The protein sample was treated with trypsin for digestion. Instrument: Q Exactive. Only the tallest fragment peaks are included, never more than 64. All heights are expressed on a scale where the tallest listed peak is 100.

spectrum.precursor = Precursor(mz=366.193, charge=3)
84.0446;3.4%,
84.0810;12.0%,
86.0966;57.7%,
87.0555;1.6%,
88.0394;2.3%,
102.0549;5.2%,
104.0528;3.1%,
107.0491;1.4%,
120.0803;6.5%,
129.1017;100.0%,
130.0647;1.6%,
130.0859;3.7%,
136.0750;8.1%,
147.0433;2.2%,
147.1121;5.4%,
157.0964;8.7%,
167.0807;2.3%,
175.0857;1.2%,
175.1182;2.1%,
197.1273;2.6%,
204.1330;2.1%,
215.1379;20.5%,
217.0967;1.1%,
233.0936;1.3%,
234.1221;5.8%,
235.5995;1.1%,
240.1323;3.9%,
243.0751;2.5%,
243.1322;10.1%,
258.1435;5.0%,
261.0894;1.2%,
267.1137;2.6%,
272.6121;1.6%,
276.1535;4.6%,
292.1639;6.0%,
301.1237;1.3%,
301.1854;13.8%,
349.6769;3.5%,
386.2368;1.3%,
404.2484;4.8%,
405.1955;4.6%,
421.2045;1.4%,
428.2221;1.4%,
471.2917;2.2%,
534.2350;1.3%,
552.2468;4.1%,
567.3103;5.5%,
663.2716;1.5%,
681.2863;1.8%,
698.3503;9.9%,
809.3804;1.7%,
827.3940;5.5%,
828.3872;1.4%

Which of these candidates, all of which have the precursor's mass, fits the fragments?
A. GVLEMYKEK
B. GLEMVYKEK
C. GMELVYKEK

Answer: A, GVLEMYKEK. b and y ion matches: 8 for A, 4 for B and 4 for C.

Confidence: 0.99
Assigned peaks:
- 84.0446: imm(E-H2O)
- 84.0810: imm(K-NH3)
- 86.0966: imm(L/I)
- 102.0549: imm(E)
- 104.0528: imm(M)
- 129.1017: a2
- 130.0859: y1-NH3
- 136.0750: imm(Y)
- 147.1121: y1
- 157.0964: b2
- 215.1379: internal LE-CO
- 233.0936: internal EM-CO
- 243.1322: internal LE
- 258.1435: y2-H2O
- 261.0894: internal EM
- 276.1535: y2
- 292.1639: internal YK
- 349.6769: y5 2+
- 386.2368: y3-H2O
- 404.2484: y3
- 405.1955: y6-H2O 2+
- 421.2045: internal YKE
- 552.2468: internal EMYK
- 567.3103: y4
- 698.3503: y5
- 809.3804: y6-H2O
- 827.3940: y6